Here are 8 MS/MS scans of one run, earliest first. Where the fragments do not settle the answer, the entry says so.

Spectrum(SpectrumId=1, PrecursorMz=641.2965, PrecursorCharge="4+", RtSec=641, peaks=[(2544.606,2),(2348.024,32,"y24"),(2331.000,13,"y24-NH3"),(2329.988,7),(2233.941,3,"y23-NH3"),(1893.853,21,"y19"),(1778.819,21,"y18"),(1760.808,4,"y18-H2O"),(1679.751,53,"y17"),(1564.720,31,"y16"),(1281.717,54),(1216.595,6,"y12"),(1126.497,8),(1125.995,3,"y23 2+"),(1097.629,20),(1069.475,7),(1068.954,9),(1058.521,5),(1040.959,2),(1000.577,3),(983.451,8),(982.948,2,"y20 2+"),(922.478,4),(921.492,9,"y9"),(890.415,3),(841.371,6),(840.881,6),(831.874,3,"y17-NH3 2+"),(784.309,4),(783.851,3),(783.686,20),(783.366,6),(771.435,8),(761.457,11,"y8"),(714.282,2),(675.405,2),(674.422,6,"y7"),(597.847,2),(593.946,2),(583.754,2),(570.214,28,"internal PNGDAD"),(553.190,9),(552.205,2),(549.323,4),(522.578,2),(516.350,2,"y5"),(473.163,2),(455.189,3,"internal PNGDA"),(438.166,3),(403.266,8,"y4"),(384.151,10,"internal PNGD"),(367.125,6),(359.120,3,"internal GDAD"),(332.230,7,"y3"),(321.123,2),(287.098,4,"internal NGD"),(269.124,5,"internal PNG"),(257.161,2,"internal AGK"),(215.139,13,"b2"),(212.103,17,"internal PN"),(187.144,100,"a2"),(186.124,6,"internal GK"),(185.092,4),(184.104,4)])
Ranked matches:
  TIPNGDADVDGN[Ammonia-loss]GHGTHC[Carbamidomethyl]SGTIAGKK, probability 0.65

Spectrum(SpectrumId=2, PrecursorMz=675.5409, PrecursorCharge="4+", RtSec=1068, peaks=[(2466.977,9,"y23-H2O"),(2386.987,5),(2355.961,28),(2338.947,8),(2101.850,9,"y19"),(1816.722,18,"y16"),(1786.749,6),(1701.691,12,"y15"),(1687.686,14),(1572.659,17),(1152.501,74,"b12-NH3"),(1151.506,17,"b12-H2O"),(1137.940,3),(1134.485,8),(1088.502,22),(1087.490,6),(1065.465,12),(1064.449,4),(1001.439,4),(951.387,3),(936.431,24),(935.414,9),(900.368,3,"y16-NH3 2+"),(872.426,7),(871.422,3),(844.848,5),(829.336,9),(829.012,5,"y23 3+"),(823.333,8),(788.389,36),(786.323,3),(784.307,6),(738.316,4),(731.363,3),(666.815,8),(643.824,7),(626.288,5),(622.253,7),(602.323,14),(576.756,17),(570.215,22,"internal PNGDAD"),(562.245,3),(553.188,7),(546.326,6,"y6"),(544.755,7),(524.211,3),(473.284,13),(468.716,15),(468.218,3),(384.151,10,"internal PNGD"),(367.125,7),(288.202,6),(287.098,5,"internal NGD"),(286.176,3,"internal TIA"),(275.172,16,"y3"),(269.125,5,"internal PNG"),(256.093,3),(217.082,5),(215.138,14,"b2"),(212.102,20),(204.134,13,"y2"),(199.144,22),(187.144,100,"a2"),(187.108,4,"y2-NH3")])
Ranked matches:
  TIPNGDADVDGNGHGTHC[Glutathione]SGTIAGK, probability 0.35

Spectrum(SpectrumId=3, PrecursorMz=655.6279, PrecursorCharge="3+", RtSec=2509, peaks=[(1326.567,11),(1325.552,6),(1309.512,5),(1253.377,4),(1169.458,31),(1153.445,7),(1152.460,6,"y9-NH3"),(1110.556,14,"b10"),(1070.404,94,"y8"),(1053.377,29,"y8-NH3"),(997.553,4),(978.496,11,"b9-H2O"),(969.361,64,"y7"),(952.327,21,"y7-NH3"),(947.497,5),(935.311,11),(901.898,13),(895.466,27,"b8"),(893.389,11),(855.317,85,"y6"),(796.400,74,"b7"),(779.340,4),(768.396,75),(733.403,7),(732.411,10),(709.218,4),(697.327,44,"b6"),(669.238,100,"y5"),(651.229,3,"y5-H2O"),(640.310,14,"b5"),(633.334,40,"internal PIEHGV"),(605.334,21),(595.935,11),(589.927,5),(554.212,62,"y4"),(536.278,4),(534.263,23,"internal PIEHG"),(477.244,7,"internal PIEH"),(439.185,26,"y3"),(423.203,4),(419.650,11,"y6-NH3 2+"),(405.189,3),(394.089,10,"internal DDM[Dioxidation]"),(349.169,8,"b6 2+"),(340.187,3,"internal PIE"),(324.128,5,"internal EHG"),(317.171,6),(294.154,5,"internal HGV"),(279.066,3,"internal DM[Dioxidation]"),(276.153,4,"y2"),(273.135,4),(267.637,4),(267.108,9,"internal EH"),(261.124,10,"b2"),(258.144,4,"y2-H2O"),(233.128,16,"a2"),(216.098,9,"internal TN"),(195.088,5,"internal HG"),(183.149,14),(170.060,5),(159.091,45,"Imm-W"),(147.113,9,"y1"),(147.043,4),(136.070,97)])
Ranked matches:
  YPIEHGVVTNWDDM[Dioxidation]EK, probability 0.90
PTMs: dioxidation on M14
Protein's organism: Sordaria macrospora
Order not shown by the fragments: Y1-P2, I3-H5

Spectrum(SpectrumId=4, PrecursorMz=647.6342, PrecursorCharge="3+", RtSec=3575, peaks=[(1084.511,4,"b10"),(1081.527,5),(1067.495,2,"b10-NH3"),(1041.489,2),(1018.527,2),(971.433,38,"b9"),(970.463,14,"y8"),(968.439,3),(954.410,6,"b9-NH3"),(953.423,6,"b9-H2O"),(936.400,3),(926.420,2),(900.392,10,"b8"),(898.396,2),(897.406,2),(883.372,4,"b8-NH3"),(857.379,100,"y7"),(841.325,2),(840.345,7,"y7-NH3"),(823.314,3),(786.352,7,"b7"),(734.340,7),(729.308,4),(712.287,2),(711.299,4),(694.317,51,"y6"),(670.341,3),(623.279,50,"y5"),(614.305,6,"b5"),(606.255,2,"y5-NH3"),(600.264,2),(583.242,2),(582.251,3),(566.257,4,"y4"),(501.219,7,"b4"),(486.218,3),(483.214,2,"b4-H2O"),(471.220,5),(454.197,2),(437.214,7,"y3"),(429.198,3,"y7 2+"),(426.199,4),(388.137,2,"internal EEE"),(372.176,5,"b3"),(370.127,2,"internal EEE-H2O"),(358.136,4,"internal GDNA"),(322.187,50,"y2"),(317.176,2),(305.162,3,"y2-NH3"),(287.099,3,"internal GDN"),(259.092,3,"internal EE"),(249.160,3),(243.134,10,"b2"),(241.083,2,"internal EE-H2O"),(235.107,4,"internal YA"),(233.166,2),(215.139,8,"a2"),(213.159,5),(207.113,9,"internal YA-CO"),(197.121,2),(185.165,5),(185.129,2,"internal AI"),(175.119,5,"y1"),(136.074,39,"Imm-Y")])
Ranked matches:
  IEEELGDNAIYAGEN[Deamidated]FR, probability 0.99
PTMs: deamidation on N15
Protein's organism: Sordaria macrospora
Order not shown by the fragments: I1-E2, G6-D7

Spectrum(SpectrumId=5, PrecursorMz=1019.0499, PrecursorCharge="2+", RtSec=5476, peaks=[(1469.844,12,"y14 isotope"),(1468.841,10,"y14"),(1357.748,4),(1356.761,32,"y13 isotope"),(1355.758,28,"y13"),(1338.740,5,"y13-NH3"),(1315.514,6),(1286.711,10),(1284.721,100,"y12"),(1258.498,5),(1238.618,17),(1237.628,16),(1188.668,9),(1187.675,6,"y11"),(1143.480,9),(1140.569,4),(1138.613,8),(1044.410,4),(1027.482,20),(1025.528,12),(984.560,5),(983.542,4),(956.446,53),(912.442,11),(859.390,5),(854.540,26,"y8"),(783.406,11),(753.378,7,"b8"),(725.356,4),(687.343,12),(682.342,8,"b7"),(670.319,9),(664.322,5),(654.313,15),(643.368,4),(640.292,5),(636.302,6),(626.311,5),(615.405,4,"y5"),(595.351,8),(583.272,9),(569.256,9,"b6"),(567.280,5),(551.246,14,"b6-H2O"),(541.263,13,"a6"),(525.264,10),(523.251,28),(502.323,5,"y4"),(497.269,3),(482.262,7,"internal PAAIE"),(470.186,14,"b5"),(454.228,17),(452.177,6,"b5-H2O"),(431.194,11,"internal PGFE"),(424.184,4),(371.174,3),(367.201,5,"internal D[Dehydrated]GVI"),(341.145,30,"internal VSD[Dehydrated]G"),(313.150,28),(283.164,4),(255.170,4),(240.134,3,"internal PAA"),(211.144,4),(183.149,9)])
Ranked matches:
  EVSD[Dehydrated]GVIAPGFEPAAIEILK, probability 0.30
  EVS[Dehydrated]DGVIAPGFEPAAIEILK, probability 0.05
Too few site-determining ions to place the modification firmly.

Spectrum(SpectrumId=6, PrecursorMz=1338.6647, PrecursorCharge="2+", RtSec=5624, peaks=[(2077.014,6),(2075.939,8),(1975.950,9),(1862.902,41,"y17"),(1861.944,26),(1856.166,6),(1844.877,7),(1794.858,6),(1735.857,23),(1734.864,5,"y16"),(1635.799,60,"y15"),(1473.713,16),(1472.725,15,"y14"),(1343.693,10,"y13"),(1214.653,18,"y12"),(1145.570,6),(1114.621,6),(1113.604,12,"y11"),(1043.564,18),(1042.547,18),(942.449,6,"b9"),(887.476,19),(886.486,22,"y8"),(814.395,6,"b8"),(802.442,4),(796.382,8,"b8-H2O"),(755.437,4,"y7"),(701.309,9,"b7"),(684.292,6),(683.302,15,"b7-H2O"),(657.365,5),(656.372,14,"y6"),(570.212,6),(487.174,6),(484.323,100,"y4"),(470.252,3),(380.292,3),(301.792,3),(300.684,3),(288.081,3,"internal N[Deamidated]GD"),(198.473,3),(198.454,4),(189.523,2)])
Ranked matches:
  IN[Deamidated]GDQATIQVYEETAGVMVGDPVLR, probability 0.85
PTMs: deamidation on N2
Protein's organism: Sordaria macrospora
Order not shown by the fragments: I1-T7, A15-V17, G20-D21, P22-R25

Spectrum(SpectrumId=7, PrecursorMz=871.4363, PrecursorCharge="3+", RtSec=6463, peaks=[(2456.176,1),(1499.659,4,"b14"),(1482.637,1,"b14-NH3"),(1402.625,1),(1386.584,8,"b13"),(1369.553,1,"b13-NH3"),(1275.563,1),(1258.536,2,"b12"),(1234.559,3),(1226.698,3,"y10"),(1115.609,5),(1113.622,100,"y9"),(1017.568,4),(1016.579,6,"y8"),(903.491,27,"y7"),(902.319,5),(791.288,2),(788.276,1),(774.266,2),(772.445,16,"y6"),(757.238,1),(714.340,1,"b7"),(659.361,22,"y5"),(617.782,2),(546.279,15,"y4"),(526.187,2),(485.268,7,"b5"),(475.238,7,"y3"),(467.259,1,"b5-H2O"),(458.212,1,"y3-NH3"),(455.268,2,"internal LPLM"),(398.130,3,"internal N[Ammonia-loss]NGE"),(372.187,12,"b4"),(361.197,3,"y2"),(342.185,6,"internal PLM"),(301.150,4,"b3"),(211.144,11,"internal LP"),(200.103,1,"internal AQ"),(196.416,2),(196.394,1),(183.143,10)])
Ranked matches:
  TAQAINDFN[Ammonia-loss]NGEQLPLMILANWR, probability 0.30
  TAQAINDFNN[Ammonia-loss]GEQLPLMILANWR, probability 0.30
  TAQAINDFNNGEQ[Ammonia-loss]LPLMILANWR, probability 0.10
Too few site-determining ions to place the modification firmly.

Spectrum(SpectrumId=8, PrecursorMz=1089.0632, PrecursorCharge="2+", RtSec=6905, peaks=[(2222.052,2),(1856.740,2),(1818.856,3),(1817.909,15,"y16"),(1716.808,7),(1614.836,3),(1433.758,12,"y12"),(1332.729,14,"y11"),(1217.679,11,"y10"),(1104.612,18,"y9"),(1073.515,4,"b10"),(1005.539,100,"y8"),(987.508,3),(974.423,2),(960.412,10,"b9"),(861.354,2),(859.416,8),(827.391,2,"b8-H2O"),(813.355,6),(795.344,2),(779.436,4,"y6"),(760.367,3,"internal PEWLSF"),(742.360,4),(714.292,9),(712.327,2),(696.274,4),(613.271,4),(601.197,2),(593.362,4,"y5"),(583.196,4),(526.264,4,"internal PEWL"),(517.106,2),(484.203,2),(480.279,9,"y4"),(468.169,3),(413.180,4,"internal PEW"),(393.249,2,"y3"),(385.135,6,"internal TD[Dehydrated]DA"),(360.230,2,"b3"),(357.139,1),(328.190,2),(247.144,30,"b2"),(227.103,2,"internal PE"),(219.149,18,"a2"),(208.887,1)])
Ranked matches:
  VFITD[Dehydrated]DATDLVPEWLSFVK, probability 0.40
  VFITDD[Dehydrated]ATDLVPEWLSFVK, probability 0.40
  VFIT[Dehydrated]DDATDLVPEWLSFVK, probability 0.05
Too few site-determining ions to place the modification firmly.
Protein's organism: Sordaria macrospora

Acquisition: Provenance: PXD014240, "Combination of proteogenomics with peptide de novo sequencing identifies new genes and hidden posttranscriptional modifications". Sampled organism(s): Sordaria macrospora. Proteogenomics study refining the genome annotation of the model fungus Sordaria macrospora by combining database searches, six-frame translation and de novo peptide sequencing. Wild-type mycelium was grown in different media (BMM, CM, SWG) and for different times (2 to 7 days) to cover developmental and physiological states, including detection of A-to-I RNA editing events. Experimental condition: strain: R19027 (wild type); genotype: wild type; genome: PRJNA391581; material: mycelium; time: 7 days; medium: BMM liquid medium; method: trypsin digestion, pH 8. Proteins were proteolysed with trypsin.